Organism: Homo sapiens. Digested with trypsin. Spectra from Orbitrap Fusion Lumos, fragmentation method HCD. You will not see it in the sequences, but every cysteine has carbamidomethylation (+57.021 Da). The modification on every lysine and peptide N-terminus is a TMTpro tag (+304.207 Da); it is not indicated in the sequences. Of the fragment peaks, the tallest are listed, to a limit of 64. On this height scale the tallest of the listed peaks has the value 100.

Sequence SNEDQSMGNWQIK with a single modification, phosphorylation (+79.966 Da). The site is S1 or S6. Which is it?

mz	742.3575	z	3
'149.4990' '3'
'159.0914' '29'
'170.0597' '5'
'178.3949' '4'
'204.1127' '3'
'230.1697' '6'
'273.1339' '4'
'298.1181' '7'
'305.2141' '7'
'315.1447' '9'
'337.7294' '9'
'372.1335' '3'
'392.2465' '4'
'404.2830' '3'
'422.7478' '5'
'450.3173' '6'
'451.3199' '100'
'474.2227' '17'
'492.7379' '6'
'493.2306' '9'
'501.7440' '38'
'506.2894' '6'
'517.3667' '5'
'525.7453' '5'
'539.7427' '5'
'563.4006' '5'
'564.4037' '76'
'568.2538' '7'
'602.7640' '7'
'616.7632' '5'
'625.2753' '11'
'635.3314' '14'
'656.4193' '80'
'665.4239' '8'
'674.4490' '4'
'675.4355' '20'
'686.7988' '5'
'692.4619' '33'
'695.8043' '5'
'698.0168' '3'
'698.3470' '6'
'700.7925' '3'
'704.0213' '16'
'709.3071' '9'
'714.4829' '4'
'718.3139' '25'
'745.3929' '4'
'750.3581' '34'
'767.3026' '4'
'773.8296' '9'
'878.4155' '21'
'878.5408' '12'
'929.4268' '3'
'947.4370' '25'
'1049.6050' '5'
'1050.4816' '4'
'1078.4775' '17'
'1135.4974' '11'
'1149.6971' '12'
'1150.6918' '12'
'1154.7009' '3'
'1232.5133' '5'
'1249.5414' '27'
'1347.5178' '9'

ion(s): b3 at 635.3314, b4 at 750.3581 and b5 at 878.4155 | fits: S6 | does not fit: S1. The modified residue is S6: SNEDQS[Phospho]MGNWQIK.

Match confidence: 0.99
Matched peaks: y1 at 451.32, y2 at 564.40, y3 at 692.46, y4 at 878.54, y6 at 1049.61, b1 at 392.25, b2 at 506.29, b3 at 635.33, b4 at 750.36, b5 at 878.42, b9 at 1347.52, y3-H2O at 674.45, y3-NH3 at 675.44, b6-H3PO4 at 947.44, b7-H3PO4 at 1078.48, b8-H3PO4 at 1135.50, b9-H3PO4 at 1249.54, int. WQ at 315.14, imm(W) at 159.09, cleaved tag at 305.21